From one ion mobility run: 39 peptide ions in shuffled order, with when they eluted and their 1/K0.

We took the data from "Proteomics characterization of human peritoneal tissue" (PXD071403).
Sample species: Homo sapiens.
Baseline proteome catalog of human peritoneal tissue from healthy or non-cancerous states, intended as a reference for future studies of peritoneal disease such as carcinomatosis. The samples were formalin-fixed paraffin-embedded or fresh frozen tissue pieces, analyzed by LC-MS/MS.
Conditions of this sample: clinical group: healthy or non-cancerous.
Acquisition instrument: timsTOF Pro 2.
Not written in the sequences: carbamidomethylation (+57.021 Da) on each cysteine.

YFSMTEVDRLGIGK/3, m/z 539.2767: 26.9 min, 1/K0 0.807
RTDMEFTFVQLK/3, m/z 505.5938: 27.0 min, 1/K0 0.787
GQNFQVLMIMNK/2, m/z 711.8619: 29.9 min, 1/K0 0.965
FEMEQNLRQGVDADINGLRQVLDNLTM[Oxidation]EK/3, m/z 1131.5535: 41.6 min, 1/K0 1.256
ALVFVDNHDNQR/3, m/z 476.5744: 12.7 min, 1/K0 0.781
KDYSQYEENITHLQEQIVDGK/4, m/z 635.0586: 28.4 min, 1/K0 0.825
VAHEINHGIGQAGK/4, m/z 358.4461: 5.7 min, 1/K0 0.731
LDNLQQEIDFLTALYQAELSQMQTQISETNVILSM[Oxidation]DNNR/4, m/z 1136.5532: 42.0 min, 1/K0 1.126
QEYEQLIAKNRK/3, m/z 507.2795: 9.8 min, 1/K0 0.759
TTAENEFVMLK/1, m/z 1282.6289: 22.9 min, 1/K0 1.539
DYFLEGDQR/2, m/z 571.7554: 18.5 min, 1/K0 0.862
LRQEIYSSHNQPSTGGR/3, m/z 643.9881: 7.2 min, 1/K0 0.837
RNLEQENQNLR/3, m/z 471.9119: 7.0 min, 1/K0 0.746
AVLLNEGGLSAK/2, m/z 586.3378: 17.4 min, 1/K0 0.901
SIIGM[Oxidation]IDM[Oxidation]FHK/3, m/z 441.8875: 23.0 min, 1/K0 0.714
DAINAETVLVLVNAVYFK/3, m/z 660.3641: 41.9 min, 1/K0 0.929
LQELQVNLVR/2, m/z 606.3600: 22.4 min, 1/K0 0.898
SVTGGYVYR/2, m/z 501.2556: 11.2 min, 1/K0 0.802
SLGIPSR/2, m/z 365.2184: 11.6 min, 1/K0 0.705
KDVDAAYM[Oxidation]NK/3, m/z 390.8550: 5.4 min, 1/K0 0.694
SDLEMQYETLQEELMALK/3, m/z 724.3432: 38.8 min, 1/K0 0.906
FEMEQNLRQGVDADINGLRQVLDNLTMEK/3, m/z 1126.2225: 41.6 min, 1/K0 1.256
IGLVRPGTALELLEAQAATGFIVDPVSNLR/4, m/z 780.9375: 40.8 min, 1/K0 0.984
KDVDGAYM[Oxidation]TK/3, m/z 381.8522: 5.0 min, 1/K0 0.697
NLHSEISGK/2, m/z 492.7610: 6.0 min, 1/K0 0.818
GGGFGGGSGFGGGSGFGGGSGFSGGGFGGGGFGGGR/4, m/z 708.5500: 31.3 min, 1/K0 0.975
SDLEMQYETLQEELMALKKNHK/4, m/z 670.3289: 30.7 min, 1/K0 0.862
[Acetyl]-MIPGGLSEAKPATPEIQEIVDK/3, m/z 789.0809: 32.0 min, 1/K0 0.976
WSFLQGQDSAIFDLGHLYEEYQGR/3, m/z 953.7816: 40.3 min, 1/K0 0.992
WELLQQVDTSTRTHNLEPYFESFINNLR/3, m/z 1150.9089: 39.2 min, 1/K0 1.125
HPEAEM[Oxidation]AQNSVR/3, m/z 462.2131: 5.2 min, 1/K0 0.751
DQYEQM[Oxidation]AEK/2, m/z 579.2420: 6.0 min, 1/K0 0.859
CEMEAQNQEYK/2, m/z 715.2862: 10.6 min, 1/K0 0.948
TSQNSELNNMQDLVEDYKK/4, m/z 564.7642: 26.1 min, 1/K0 0.783
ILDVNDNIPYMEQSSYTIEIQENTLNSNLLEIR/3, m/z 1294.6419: 39.5 min, 1/K0 1.148
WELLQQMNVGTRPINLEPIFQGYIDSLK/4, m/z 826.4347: 41.6 min, 1/K0 0.994
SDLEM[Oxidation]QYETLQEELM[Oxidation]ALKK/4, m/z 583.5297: 33.5 min, 1/K0 0.792
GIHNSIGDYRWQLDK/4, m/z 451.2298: 19.1 min, 1/K0 0.728
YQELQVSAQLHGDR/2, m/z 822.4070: 14.9 min, 1/K0 1.031